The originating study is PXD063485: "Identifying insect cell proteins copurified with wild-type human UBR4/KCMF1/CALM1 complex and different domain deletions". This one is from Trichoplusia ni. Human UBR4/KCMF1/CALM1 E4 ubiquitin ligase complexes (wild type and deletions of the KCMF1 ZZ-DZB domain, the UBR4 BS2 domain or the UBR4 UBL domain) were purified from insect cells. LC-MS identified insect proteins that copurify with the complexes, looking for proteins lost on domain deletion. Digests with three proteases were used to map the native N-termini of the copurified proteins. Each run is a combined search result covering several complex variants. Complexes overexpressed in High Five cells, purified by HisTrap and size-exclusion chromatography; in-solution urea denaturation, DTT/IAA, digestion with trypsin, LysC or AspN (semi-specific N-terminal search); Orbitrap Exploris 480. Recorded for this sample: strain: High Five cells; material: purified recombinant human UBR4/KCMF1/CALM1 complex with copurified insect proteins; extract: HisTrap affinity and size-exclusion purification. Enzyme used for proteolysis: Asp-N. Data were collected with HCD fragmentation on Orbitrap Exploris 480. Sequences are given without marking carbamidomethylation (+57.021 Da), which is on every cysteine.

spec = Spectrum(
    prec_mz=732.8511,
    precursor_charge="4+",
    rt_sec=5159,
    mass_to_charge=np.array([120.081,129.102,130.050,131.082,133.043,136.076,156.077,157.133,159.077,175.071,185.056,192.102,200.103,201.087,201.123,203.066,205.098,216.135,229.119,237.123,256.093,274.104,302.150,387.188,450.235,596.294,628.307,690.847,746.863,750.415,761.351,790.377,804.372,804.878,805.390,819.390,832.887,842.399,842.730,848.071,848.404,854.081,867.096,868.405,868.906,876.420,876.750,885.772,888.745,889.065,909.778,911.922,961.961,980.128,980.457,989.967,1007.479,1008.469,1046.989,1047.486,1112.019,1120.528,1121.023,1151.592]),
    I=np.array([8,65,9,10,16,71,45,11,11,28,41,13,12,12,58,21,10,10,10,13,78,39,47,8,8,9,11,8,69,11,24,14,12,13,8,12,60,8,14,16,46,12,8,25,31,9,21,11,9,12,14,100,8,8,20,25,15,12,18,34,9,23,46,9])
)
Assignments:
120.081 Imm-F
131.082 int SA-28
136.076 Imm-Y
159.077 int SA
175.071 a2
185.056 b2-18
201.123 int IS
203.066 b2
205.098 y1
216.135 int SK
256.093 b3-18
274.104 b3
302.150 y2
387.188 b4
450.235 int SSKF
746.863 y12^2
804.372 y13^2
804.878 y13^2 13C
819.390 b8-17
832.887 y14^2
848.071 y23^3
848.404 y23^3 13C
868.405 y15^2
868.906 y15^2 13C
876.420 b25^3
876.750 b25^3 13C
885.772 y24^3
911.922 y16^2
989.967 y18^2
1007.479 b10
1046.989 y19^2
1047.486 y19^2 13C
1112.019 y20-17^2
1120.528 y20^2
1121.023 y20^2 13C
Candidate peptides:
1. DSAISSKFNGVSAGN(+0.98)GRTGEERYLEPW [98%]
Mods: deamidation on N15
Chemical formula: C126H190N36O45
Calculated mass: 2927.3686 Da
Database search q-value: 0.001
From protein: Ataxin-2 homolog isoform X1 (LOC113503090, A0A7E5WK36)
Protein's organism: Trichoplusia ni